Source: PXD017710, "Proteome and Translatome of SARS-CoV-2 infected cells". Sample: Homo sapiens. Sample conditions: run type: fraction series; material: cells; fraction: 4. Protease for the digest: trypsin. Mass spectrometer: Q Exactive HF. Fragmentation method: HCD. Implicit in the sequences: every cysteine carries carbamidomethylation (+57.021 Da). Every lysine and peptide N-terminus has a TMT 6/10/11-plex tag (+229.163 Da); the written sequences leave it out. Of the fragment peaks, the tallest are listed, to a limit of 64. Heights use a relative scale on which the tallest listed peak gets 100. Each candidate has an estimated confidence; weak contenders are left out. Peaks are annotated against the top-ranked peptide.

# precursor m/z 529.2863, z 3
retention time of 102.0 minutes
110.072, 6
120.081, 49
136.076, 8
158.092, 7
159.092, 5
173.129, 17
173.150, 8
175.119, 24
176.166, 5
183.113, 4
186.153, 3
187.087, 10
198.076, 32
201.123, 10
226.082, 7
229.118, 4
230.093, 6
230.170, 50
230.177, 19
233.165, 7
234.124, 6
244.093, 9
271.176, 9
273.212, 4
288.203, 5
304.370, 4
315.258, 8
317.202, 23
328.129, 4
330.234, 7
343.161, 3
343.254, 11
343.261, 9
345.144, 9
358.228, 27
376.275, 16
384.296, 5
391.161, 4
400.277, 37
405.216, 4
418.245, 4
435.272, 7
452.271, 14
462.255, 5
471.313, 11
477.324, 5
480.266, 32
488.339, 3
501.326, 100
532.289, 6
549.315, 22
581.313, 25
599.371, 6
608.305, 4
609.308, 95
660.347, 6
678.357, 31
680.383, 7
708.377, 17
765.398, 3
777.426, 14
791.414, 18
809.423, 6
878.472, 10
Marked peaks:
175.119	y1 +R
288.203	y2 +L
435.272	y3 +F
549.315	y4 +N
678.357	y5 +E
777.426	y6 +V
878.472	y7 +T
317.202	b1 +S
480.266	b2 +Y
609.308	b3 +E
708.377	b4 +V
809.423	b5 +T
158.092	y1-17
271.176	y2-17
418.245	y3-17
532.289	y4-17
660.347	y5-18
462.255	b2-18
791.414	b5-18
452.271	a2
581.313	a3
680.383	a4
173.129	internal VT-28
183.113	internal VT-18
201.123	internal VT
226.082	internal EN-18
229.118	internal EV
244.093	internal EN
343.161	internal VEN
391.161	internal ENF
120.081	imm F
136.076	imm Y
230.170	whole tag
ID: SYEVTVENFLR [99%]
PTMs: only the fixed ones; Calculated monoisotopic mass: 1584.8351 Da; Error: +1.3 ppm; Explained intensity: 59%; Bonds covered: 10 of 10; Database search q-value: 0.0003; Taxon: Homo sapiens; Precursor neutral mass: 1584.837 Da; Residues whose order the peaks leave open: none